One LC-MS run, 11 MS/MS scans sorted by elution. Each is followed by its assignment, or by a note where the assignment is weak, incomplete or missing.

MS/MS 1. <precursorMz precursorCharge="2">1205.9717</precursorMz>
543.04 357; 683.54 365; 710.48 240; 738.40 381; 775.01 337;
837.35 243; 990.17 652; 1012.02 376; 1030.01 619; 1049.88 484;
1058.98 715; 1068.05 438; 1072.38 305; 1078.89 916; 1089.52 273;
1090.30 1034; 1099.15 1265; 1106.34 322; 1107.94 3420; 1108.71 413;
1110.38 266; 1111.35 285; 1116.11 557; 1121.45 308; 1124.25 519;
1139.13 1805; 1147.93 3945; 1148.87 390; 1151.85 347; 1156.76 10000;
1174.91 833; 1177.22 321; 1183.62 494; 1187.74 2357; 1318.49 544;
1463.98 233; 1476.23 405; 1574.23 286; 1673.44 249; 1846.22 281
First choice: SS[Phospho]PKEEVAS[Phospho]EPEEAAS[Phospho]PTTPK, probability 45%; S[Phospho]SPKEEVAS[Phospho]EPEEAAS[Phospho]PTTPK, probability 15%; SS[Phospho]PKEEVAS[Phospho]EPEEAASPTT[Phospho]PK, probability 10%; SS[Phospho]PKEEVASEPEEAAS[Phospho]PTT[Phospho]PK, probability 5%
Too few site-determining ions to place the modification firmly.
What each peak is under the best match: 1156.76 (parent-H3PO4++), 1078.89 (y19++), 1030.01 (y19-H3PO4++), 1318.49 (y12-H2O), 738.40 (b6), 683.54 (y7-H3PO4), 1106.34 (b10-H3PO4), 1110.38 (y10), 837.35 (b7)

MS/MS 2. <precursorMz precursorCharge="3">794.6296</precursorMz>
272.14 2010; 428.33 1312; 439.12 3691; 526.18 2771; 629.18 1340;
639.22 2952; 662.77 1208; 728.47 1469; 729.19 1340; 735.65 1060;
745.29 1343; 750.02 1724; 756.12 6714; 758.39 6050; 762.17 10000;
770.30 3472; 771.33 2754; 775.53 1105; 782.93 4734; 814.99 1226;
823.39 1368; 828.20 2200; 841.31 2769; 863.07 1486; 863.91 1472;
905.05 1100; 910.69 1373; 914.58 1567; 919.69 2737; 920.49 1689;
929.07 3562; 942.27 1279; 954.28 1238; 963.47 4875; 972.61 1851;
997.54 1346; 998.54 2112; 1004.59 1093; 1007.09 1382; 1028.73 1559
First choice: ASS[Phospho]PHS[Phospho]PPGAGSSC[Carbamidomethyl]TAMISS[Phospho]PR, probability 50%; AS[Phospho]SPHS[Phospho]PPGAGSSC[Carbamidomethyl]TAMISS[Phospho]PR, probability 15%; AS[Phospho]S[Phospho]PHSPPGAGSSC[Carbamidomethyl]TAMISS[Phospho]PR, probability 10%; ASS[Phospho]PHS[Phospho]PPGAGSSC[Carbamidomethyl]TAMIS[Phospho]SPR, probability 5%
Too few site-determining ions to place the modification firmly.
What each peak is under the best match: 762.17 (parent-H3PO4+++), 963.47 (b19-H2O++), 439.12 (y3), 929.07 (b18++), 770.30 (y6), 639.22 (y5), 526.18 (y4), 841.31 (y7), 828.20 (y16++), 272.14 (y2), 972.61 (b19++), 1028.73 (y19++), 1007.09 (b20-H3PO4++), 629.18 (b6-H3PO4), 942.27 (y8)

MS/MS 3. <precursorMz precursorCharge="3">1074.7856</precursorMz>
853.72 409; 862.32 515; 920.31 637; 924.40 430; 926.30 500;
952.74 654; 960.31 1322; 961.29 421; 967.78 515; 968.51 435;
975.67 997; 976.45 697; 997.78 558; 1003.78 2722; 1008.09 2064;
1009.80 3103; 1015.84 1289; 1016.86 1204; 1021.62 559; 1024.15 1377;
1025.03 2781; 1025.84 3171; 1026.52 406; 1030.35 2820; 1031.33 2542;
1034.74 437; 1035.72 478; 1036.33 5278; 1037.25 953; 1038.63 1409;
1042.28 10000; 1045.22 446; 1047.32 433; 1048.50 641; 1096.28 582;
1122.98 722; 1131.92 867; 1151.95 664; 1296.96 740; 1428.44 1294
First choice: TVS[Phospho]PST[Phospho]IRDGPSSAPAT[Phospho]PTKAPYS[Phospho]PTTSK, probability 35%; TVS[Phospho]PS[Phospho]TIRDGPSSAPATPT[Phospho]KAPYS[Phospho]PTTSK, probability 10%; TVS[Phospho]PST[Phospho]IRDGPSS[Phospho]APATPTKAPYS[Phospho]PTTSK, probability 10%; TVS[Phospho]PSTIRDGPSS[Phospho]APATPT[Phospho]KAPYS[Phospho]PTTSK, probability 5%
Too few site-determining ions to place the modification firmly.
What each peak is under the best match: 1042.28 (parent-H3PO4+++), 1025.03 (y19++), 1008.09 (y27+++), 960.31 (y8), 1428.44 (y26++ or b13-NH3), 1131.92 (b21++ or b22-H3PO4++), 862.32 (y8-H3PO4), 1047.32 (b20-H3PO4++), 961.29 (y8 M+1)

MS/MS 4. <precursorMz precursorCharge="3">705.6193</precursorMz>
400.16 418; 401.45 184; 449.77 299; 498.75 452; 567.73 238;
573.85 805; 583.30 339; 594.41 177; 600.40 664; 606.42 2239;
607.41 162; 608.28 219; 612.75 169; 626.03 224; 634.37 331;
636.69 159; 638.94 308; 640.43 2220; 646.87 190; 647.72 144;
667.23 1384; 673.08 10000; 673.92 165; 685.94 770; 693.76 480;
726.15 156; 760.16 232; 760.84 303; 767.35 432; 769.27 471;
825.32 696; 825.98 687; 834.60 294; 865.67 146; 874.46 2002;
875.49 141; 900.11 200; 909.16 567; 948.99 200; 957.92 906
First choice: SLS[Phospho]PLS[Phospho]GTTDTKAES[Phospho]PAGR, probability 85%; SLS[Phospho]PLSGTT[Phospho]DTKAES[Phospho]PAGR, probability 5%
Too few site-determining ions to place the modification firmly.
Calculated monoisotopic mass: 2113.8371 Da
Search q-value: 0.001
What each peak is under the best match: 673.08 (parent-H3PO4+++), 606.42 (y17-H3PO4+++ or y11++), 874.46 (y16++), 957.92 (y17++), 685.94 (y13++), 825.32 (y16-H3PO4++), 909.16 (y17-H3PO4++), 769.27 (y14++), 498.75 (y9++), 767.35 (y7), 400.16 (y4), 449.77 (y9-H3PO4++), 626.03 (b12-H3PO4++), 608.28 (y12-H3PO4++)

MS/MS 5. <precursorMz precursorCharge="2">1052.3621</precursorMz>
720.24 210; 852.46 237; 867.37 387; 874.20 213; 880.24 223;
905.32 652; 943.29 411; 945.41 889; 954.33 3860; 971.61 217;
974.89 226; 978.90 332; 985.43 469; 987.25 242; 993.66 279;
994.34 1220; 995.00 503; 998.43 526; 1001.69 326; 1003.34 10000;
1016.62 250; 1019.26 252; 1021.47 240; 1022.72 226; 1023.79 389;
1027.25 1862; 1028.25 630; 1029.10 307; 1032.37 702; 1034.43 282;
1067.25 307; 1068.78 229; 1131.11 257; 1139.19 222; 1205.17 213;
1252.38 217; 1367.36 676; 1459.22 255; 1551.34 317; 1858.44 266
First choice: LGNGIS[Phospho]DDLS[Phospho]S[Phospho]EEDGEAR, probability 75%
What each peak is: 1003.34 (parent-H3PO4++), 954.33 (y8-H2O), 1367.36 (y11), 867.37 (b9-H3PO4), 1551.34 (y13-H3PO4), 1034.43 (b10-H3PO4), 1858.44 (b16), 852.46 (b8), 1139.19 (y9), 1252.38 (y10), 874.20 (y8-H3PO4), 720.24 (b7-NH3)

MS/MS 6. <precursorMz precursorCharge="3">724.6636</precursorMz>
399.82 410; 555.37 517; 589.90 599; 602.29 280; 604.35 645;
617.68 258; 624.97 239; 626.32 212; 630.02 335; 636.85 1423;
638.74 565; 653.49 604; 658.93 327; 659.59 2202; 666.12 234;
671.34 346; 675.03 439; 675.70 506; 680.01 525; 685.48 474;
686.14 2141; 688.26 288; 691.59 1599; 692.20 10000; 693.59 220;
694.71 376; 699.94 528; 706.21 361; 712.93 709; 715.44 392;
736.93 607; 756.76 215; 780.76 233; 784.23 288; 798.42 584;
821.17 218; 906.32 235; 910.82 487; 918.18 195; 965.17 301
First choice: unidentified

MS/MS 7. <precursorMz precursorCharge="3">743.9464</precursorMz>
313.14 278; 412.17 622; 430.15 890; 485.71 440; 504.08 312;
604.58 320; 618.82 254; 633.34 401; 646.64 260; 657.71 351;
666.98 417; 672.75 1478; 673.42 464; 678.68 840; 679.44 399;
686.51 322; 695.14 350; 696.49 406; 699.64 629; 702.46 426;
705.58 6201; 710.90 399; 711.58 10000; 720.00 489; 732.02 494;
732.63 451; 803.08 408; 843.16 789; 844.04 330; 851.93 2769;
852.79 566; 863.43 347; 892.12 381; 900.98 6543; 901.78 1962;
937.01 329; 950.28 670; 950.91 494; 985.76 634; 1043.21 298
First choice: GSDAVS[Phospho]ETS[Phospho]S[Phospho]VSHIEDLEK, probability 35%; GSDAVSET[Phospho]S[Phospho]S[Phospho]VSHIEDLEK, probability 15%; GSDAVS[Phospho]ETS[Phospho]SVS[Phospho]HIEDLEK, probability 15%; GSDAVS[Phospho]ET[Phospho]SS[Phospho]VSHIEDLEK, probability 10%
Too few site-determining ions to place the modification firmly.
What each peak is under the best match: 711.58 (parent-H3PO4+++), 900.98 (y14++), 851.93 (y14-H3PO4++), 430.15 (b5), 950.28 (y15++), 412.17 (b5-H2O), 702.46 (y11++), 633.34 (y5), 937.01 (y16-H3PO4++), 313.14 (b4-H2O), 618.82 (y10++)

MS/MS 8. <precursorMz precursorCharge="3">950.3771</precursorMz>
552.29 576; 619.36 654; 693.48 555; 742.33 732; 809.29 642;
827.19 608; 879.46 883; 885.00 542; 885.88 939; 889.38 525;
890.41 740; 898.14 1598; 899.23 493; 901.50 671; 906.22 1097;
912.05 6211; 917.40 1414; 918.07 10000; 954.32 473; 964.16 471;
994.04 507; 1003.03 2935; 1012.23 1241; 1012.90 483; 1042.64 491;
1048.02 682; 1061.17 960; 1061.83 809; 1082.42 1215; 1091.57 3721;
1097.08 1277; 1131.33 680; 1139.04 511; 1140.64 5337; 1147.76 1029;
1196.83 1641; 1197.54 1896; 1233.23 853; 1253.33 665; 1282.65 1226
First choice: ASQGLISAVENS[Phospho]ESDS[Phospho]S[Phospho]EAKEEVSR, probability 30%; ASQGLISAVENS[Phospho]ES[Phospho]DSS[Phospho]EAKEEVSR, probability 25%; ASQGLISAVENS[Phospho]ES[Phospho]DS[Phospho]SEAKEEVSR, probability 25%; ASQGLISAVENSES[Phospho]DS[Phospho]S[Phospho]EAKEEVSR, probability 10%
Too few site-determining ions to place the modification firmly.
What each peak is under the best match: 918.07 (parent-H3PO4+++), 1140.64 (y19++), 1091.57 (y19-H3PO4++), 1003.03 (b19-H3PO4++ or y16-H2O++), 1196.83 (y20++), 898.14 (y23+++ or y15-H3PO4++), 1097.08 (y18++), 1012.23 (y16++ or y17-H3PO4++), 1061.17 (y17++), 1233.23 (y22-H3PO4++), 890.41 (y14++), 742.33 (y12++), 1048.02 (y18-H3PO4++), 552.29 (b6-H2O), 693.48 (y12-H3PO4++)

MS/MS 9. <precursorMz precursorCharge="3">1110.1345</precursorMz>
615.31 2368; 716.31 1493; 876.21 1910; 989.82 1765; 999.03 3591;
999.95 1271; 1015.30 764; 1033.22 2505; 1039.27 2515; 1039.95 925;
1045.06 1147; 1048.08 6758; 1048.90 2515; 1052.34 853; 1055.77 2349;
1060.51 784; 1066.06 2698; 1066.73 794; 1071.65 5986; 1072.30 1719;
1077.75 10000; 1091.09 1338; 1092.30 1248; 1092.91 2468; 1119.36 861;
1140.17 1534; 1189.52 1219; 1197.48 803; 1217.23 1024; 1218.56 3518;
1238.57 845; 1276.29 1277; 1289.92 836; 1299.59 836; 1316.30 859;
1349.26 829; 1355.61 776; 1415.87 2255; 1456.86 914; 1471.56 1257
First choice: QGLAETSS[Phospho]PVAISLRS[Phospho]DGS[Phospho]ENLC[Carbamidomethyl]TPQQSR, probability 25%; QGLAETSS[Phospho]PVAIS[Phospho]LRSDGS[Phospho]ENLC[Carbamidomethyl]TPQQSR, probability 15%; QGLAETSS[Phospho]PVAIS[Phospho]LRS[Phospho]DGSENLC[Carbamidomethyl]TPQQSR, probability 15%; QGLAETS[Phospho]SPVAISLRS[Phospho]DGS[Phospho]ENLC[Carbamidomethyl]TPQQSR, probability 10%
Too few site-determining ions to place the modification firmly.
What each peak is under the best match: 1077.75 (parent-H3PO4+++), 1048.08 (y17++), 999.03 (y17-H3PO4++), 615.31 (y5), 1055.77 (y18-H3PO4++), 1415.87 (y24++), 876.21 (y7), 1140.17 (y19++), 716.31 (y6), 1091.09 (y19-H3PO4++), 1189.52 (y20++), 1316.30 (y23-H3PO4++)

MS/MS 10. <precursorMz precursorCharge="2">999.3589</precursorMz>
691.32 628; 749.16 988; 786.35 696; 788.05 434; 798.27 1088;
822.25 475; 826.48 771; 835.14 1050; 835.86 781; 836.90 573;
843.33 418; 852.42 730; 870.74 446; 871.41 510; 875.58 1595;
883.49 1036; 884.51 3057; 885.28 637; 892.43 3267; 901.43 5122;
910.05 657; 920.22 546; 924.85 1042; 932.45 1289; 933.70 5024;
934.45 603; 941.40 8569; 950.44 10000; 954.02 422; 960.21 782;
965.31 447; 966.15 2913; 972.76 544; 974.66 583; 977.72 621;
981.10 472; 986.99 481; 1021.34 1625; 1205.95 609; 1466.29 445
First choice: ASS[Phospho]RRS[Phospho]SFS[Phospho]MEEGDVL, probability 20%; ASS[Phospho]RRS[Phospho]S[Phospho]FSMEEGDVL, probability 15%; ASS[Phospho]RRSS[Phospho]FS[Phospho]MEEGDVL, probability 15%; AS[Phospho]S[Phospho]RRSSFS[Phospho]MEEGDVL, probability 10%
Too few site-determining ions to place the modification firmly.
What each peak is under the best match: 950.44 (parent-H3PO4++), 941.40 (b8-H3PO4), 933.70 (b15++), 892.43 (b7), 884.51 (b14++), 1021.34 (b8-H2O), 798.27 (b12++), 835.14 (b14-H3PO4++), 924.85 (b15-H2O++), 749.16 (b12-H3PO4++), 871.41 (y14-H3PO4++), 1466.29 (b11)

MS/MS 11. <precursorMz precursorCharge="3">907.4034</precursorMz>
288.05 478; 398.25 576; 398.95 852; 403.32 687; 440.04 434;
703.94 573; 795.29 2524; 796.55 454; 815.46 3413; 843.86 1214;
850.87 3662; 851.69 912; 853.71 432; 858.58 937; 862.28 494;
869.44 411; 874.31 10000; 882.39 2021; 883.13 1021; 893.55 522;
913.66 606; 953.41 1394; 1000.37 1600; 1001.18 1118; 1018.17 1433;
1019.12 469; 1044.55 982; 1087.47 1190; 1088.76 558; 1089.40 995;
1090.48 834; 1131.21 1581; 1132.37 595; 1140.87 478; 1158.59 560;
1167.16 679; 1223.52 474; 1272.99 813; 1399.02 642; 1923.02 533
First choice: VDTAASSSWLAGS[Phospho]C[Carbamidomethyl]S[Phospho]PVSPPVVDLR via the M+2 peak, probability 50%; VDTAASSSWLAGSC[Carbamidomethyl]S[Phospho]PVS[Phospho]PPVVDLR via the M+2 peak, probability 25%; VDTAASSSWLAGS[Phospho]C[Carbamidomethyl]SPVS[Phospho]PPVVDLR via the M+2 peak, probability 10%
Too few site-determining ions to place the modification firmly.
What each peak is under the best match: 874.31 (parent-H3PO4+++), 850.87 (y15++), 815.46 (y14++), 795.29 (y7), 882.39 (y8), 1000.37 (y17++ or b10-H2O), 1131.21 (y20++), 1018.17 (b10), 953.41 (b18-H2O++), 1087.47 (y19++), 1089.40 (b11), 858.58 (y16-H3PO4++), 1090.48 (b11 M+1), 1272.99 (b24++), 403.32 (y3), 1167.16 (b23-H3PO4++), 913.66 (b18-H3PO4++), 398.25 (y7++), 1158.59 (b22++), 1223.52 (b24-H3PO4++), 1019.12 (b10 M+1), 440.04 (b5-H2O), 869.44 (b16++)

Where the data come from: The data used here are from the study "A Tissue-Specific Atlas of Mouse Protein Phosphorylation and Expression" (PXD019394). The sample analysed here came from Mus musculus. Recorded for this sample: run type: fraction series; material: testis; extract: phosphopeptides, SCX-IMAC enrichment; fraction: 2. The digestion used trypsin. Which instrument and fragmentation? LTQ Orbitrap and CID. Fragment masses are of low resolution, good to about 0.5 m/z.